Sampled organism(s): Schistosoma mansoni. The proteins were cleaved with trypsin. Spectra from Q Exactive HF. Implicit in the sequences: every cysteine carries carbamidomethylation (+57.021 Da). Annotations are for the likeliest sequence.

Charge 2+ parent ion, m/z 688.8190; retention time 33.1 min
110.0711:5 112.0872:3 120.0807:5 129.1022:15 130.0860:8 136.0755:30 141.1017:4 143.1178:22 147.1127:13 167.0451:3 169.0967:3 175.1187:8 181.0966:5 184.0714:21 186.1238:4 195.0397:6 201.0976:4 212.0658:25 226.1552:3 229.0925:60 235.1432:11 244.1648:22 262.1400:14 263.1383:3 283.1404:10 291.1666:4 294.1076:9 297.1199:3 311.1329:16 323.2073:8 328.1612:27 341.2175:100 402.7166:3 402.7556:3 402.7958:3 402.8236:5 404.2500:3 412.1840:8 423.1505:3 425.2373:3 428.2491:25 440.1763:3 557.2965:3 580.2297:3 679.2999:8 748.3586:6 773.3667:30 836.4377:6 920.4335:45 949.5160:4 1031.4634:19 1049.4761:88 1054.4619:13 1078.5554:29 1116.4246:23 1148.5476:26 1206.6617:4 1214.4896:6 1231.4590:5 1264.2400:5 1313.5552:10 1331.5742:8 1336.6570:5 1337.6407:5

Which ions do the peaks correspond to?
y1+ +K	147.11
y2+ +P	244.16
y3+ +P	341.22
y4+ +S	428.25
y5+ +E	557.30
y7+ +SE	773.37
y8+ +F	920.43
y9+ +E	1049.48
y10+ +V	1148.55
b2+ +NN	229.09
b3+ +V	328.16
y1-H2O+	129.10
y1-NH3+	130.09
y2-H2O+	226.16
y3-H2O+	323.21
y9-H2O+	1031.46
b2-NH3+	212.07
b3-NH3+	311.13
b4-NH3+	440.18
a2+	201.10
imm. F	120.08

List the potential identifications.
NNVEFSEESPPK [0.99]

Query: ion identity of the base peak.
The m/z 341.2175 peak is y3+, meaning the last 3 residues (PPK), charge 1+.

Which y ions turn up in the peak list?
y1, y2, y3, y4, y5, y7, y8, y9 and y10.

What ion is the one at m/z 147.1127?
The peak at m/z 147.1127 belongs to y1+, i.e. the last residue (K), charge 1+.